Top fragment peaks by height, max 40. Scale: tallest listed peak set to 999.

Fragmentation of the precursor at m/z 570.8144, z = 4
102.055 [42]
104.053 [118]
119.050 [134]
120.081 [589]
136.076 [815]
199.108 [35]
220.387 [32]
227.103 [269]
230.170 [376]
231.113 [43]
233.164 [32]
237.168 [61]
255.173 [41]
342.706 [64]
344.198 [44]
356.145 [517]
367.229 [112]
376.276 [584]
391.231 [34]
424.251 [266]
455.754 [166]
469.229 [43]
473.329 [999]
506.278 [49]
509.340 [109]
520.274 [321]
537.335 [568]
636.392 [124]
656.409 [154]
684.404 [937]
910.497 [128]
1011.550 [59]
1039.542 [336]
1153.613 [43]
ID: (+229.16)-HGIFPEEIFTMLYPK(+229.16) [0.99]
Formula: C104[13C]8H168N20[15N]2O26S
Theoretical neutral mass: 2279.2430 Da
Mass error: -6.4 ppm
Bonds covered: 10 of 14
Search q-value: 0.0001
Species: Danio rerio
Order not fixed by the main ion series: I8-L12
Peak labels:
102.055 [42] [Imm-E]
104.053 [118] [Imm-M]
119.050 [134] [?]
120.081 [589] [Imm-F]
136.076 [815] [Imm-Y]
199.108 [35] [internal PE-CO]
220.387 [32] [?]
227.103 [269] [internal PE]
230.170 [376] [whole tag]
231.113 [43] [?]
233.164 [32] [?]
237.168 [61] [y2 2+]
255.173 [41] [?]
342.706 [64] [b4 2+]
344.198 [44] [?]
356.145 [517] [internal PEE]
367.229 [112] [b1]
376.276 [584] [y1]
391.231 [34] [b5 2+]
424.251 [266] [b2]
455.754 [166] [b6 2+]
469.229 [43] [internal PEEI]
473.329 [999] [y2]
506.278 [49] [?]
509.340 [109] [a3]
520.274 [321] [b7 2+]
537.335 [568] [b3]
636.392 [124] [y3]
656.409 [154] [a4]
684.404 [937] [b4]
910.497 [128] [b6]
1011.550 [59] [a7]
1039.542 [336] [b7]
1153.613 [43] [?]

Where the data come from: Taxon: Danio rerio. Zebrafish were exposed for 21 days to the aromatase inhibitor fadrozole at 0, 0.1, 1 and 10 µg/L in a fish short-term reproduction assay to link aromatase inhibition with reproductive effects. Liver and gonad proteomes of each sex were quantified by TMT-6plex, with the dose groups and replicates pooled into one multiplexed run per tissue. Recorded for this sample: material: liver; time: 21 days exposure. The proteins had been digested by trypsin. Spectra from Q Exactive.